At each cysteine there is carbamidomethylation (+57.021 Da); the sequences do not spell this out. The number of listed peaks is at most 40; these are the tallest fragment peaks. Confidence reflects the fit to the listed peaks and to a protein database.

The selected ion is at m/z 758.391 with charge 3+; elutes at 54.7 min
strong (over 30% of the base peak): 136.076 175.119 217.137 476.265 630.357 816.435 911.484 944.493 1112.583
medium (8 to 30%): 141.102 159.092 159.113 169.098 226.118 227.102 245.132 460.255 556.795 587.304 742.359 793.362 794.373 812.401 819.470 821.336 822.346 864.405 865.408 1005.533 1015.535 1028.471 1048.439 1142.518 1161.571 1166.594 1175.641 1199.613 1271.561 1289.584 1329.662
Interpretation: not identified

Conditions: Recorded for this sample: organism: Metallosphaera javensis; material: whole cells; treatment: none (host monoculture). Proteolysis: trypsin. Instrument and fragmentation method: Orbitrap Exploris 480, HCD.